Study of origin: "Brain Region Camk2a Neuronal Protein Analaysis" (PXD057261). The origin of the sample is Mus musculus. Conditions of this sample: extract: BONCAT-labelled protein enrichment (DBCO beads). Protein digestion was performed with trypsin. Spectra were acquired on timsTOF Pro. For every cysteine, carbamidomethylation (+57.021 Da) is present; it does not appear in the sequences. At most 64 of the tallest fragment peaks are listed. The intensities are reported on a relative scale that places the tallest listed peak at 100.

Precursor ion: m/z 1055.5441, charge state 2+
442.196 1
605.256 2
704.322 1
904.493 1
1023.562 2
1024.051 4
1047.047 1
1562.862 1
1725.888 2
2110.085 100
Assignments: precursor-NH3^2 1047.05; precursor 2110.09
Plausible peptides:
1. YM(ox)SVIAELEQSGLGAELKR - low